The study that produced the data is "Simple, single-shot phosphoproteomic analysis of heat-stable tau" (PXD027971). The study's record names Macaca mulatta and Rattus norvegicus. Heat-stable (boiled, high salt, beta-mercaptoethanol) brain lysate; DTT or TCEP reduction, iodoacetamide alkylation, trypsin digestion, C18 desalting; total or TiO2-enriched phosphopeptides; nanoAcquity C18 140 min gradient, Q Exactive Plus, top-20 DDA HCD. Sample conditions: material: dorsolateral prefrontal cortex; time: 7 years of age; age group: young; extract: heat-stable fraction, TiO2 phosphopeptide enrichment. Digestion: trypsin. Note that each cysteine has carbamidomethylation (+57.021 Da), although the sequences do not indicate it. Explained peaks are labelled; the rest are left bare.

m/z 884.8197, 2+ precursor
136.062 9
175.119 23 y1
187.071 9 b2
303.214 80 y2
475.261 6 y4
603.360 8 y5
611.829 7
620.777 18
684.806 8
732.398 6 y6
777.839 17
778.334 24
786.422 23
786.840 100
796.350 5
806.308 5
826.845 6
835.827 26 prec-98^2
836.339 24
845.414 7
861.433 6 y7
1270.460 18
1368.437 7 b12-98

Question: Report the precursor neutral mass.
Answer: That works out to 1767.625 Da: (m/z − 1.00728) × 2.

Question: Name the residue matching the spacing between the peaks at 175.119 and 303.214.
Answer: Gap of 128.095 observed, consistent with residue mass 128.095 for lysine (K).

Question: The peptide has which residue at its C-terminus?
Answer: R (arginine).

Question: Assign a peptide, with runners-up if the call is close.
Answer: {"GEES(ph)S(ph)EEEEKGDKR": "99%"}

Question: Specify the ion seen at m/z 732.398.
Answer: At m/z 732.398: y6, corresponding to the last 6 residues (EKGDKR), charge 1+.